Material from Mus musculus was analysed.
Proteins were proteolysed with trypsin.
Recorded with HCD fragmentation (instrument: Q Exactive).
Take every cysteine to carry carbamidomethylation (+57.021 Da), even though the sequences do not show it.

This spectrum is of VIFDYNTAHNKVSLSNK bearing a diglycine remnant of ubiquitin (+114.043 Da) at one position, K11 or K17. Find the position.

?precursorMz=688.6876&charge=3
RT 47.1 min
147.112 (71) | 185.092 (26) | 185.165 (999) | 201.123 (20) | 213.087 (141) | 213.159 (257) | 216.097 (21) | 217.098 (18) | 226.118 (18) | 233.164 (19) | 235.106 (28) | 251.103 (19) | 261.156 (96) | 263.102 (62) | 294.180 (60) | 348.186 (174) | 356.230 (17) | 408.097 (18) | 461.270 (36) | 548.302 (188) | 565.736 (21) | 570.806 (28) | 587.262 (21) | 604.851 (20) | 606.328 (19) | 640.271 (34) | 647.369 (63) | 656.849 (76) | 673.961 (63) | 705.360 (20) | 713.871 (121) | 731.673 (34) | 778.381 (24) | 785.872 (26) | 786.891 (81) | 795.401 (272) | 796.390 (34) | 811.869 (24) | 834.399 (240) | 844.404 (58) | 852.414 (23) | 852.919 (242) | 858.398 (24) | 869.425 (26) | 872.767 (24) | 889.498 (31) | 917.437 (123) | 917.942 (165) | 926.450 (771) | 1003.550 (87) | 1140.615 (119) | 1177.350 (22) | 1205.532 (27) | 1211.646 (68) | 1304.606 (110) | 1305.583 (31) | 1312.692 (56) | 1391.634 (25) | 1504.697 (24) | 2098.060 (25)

Take y1+ at 147.112, y3+ at 348.186 and y5+ at 548.302: this evidence fits K11 and not K17. Modification site K11, peptide VIFDYNTAHNK[GG]VSLSNK.

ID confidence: secure, 99%
Peak annotations: {"y1+": 147.112, "y2+": 261.156, "y3+": 348.186, "y4+": 461.270, "y5+": 548.302, "y6+": 647.369, "y8+": 1003.550, "y9+": 1140.615, "y9++": 570.806, "y10+": 1211.646, "y10++": 606.328, "y11+": 1312.692, "y11++": 656.849, "y12++": 713.871, "y13++": 795.401, "y14++": 852.919, "y15++": 926.450, "b2+": 213.159, "y12-NH3++": 705.360, "y13-NH3++": 786.891, "y14-NH3++": 844.404, "y15-H2O++": 917.437, "y15-NH3++": 917.942, "a2+": 185.165, "internal SL": 201.123, "internal NT": 216.097, "internal FD-CO": 235.106, "internal FD": 263.102}